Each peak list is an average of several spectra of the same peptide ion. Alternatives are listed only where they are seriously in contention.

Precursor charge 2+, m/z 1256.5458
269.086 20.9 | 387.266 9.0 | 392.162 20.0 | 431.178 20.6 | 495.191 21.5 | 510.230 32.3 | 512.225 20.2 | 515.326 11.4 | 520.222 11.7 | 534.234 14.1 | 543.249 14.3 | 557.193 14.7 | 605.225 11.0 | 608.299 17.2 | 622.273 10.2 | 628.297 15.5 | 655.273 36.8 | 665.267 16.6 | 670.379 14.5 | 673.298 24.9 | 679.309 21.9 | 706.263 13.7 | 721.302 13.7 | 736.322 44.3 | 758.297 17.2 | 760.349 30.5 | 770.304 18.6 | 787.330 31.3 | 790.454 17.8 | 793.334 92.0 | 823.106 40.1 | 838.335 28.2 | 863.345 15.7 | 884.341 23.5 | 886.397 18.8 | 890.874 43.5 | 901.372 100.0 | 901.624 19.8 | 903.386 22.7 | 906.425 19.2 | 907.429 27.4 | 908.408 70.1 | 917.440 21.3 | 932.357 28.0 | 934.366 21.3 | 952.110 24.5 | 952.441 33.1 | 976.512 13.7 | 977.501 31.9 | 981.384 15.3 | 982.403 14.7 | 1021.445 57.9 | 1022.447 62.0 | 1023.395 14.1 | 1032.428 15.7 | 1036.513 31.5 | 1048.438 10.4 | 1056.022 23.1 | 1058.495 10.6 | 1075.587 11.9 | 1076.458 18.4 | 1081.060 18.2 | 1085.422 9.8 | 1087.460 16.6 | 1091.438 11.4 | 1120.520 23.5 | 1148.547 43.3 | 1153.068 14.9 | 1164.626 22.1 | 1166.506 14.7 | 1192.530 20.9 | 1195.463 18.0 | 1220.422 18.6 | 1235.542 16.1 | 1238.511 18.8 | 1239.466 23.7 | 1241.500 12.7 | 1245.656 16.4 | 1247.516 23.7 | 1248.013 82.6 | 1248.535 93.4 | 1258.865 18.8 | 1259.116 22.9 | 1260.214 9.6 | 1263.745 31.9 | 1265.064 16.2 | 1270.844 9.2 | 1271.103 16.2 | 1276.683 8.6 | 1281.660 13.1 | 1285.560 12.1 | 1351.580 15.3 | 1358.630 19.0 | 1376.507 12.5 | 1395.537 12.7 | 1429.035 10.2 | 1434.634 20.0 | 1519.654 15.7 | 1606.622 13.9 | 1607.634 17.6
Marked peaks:
b7 901.372
precursor-NH3++ iso1 1248.535
y8 793.334
precursor-NH3++ 1248.013
y10 iso1 1022.447
y10 1021.445
y7 736.322
b5-H2O 655.273
b4 510.230
b6 787.330
b5 673.298
precursor-H2O++ 1247.516
b7-NH3 884.341
y11 1120.520
y6 679.309
y21++ 1192.530
y3 392.162
y9 906.425
b6-NH3 770.304
b13 iso1 1607.634
y16++ 863.345
b8-NH3 981.384
b8-NH3 iso1 982.403
b13 1606.622
y5-NH3 605.225
y5 622.273
b9 1085.422
Best match: QSFFYNNPSC[+57.0215]FVDLGGGVMGC[+57.0215]R
Match probability: 99%
Explained intensity: 40%
Bonds covered: 14 of 21
Order not fixed by the main ion series: S2-F4, P8-S9, C10-F11, V18-M19, G20-R22

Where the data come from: Taxonomy: Zea mays. Fragmented by CID.